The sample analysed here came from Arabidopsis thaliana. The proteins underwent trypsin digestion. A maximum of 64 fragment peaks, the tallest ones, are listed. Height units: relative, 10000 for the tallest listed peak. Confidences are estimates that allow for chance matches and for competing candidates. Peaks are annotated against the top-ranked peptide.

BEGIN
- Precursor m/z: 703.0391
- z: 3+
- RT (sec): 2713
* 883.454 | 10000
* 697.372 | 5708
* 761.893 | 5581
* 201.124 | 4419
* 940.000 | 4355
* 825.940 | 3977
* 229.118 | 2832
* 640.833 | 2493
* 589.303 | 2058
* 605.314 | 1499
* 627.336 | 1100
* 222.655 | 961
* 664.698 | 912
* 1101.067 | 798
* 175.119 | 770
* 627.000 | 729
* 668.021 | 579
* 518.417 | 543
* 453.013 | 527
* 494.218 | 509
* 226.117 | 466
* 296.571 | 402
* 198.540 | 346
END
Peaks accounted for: 175.12 (y1+ +R), 222.66 (y3++ +IR), 605.31 (y10++), 640.83 (y11++ +A), 697.37 (y12++ +I), 761.89 (y13++ +E), 825.94 (y14++ +K), 883.45 (y15++ +D), 589.30 (y15+++), 940.00 (y16++ +I), 627.00 (y16+++), 664.70 (y17+++ +I), 229.12 (b2+ +DI), 201.12 (a2+), 627.34 (y16+++ isotope)
Peptide call: DIIDKEIAYTVSAEDIRR [99%]
Theoretical neutral mass: 2106.0957 Da
Error: -0.1 ppm
Explained intensity: 92%
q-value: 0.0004
Observed mass: 2106.095 Da